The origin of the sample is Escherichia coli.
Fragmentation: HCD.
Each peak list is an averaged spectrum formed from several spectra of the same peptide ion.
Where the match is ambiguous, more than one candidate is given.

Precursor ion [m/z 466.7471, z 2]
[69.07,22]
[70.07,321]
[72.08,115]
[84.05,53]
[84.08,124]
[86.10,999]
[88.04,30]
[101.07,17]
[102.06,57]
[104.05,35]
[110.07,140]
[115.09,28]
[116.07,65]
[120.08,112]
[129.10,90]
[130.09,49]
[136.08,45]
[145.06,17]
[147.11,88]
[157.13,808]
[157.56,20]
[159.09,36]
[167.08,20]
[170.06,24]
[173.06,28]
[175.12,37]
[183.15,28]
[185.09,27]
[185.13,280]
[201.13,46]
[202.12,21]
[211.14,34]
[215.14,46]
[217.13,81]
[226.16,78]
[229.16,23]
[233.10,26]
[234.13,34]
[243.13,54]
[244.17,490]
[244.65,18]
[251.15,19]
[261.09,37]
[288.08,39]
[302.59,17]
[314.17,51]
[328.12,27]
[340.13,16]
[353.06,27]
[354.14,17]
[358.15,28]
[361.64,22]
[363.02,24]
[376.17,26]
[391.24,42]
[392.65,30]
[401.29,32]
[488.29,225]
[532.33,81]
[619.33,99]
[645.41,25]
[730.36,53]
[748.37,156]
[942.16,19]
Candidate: DGDIMILR
Estimated confidence: 99%
Theoretical neutral mass: 931.4797 Da
Share of listed intensity explained: 23%
Cleavages seen: 5 of 7
Protein match: Signal transduction histidine-protein kinase BarA (barA, P0AEC5)
Position in protein: 125-132
Species: Escherichia coli
Ions assigned:
86.10 L/I immonium
88.04 a1
104.05 M immonium
145.06 a2
173.06 b2
175.12 y1
288.08 b3
401.29 y3
532.33 y4
645.41 y5